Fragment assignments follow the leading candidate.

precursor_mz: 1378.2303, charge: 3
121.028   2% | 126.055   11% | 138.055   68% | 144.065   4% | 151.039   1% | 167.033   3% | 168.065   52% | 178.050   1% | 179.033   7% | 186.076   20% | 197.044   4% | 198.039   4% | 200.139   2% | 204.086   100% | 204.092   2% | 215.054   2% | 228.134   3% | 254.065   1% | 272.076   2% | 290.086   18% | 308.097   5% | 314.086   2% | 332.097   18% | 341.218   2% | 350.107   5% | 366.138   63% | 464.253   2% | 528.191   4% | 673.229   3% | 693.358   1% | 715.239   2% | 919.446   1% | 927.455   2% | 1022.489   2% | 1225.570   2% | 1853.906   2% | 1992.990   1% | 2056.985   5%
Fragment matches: y(4) (464.253) | y(6) (693.358) | y(9) (1022.489) | b(2) (228.134) | b(3) (341.218) | b(8) (919.446) | a(2) (200.139) | ox HexNAc fragment (138.055) | ox HexNAc fragment (144.065) | ox HexNAc-2H2O (168.065) | ox HexNAc-H2O (186.076) | ox HexNAc (204.086) | ox NeuGc-H2O (290.086) | ox NeuGc (308.097) | ox HexHexNAc (366.138) | ox Hex2HexNAc (528.191) | Y0++ (927.455) | Y0 (1853.906) | Y1 (2056.985)
Best candidate: NLINDYVSN[Glycan:HexNAc5Hex4NeuGc2]QTQGM[Oxidation]IK with an M+1 precursor
How sure: strong, 90%
Mods: an N-glycan of composition HexNAc5Hex4NeuGc2 on N9 and oxidation on M14
Formula: C164H267N29O91S
Share of listed intensity explained: 83%
Cleavages seen: 6 of 15
Taxon: Mus musculus
Precursor neutral mass: 4131.669 Da (M+1 peak)
Residues whose order the peaks leave open: N1-L2, N4-V7, N9-Q10, T11-Q12, G13-K16

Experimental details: The sample was sourced from Mus musculus. The sample: material: blood plasma. Protease: trypsin. The peptide ions were fragmented by HCD.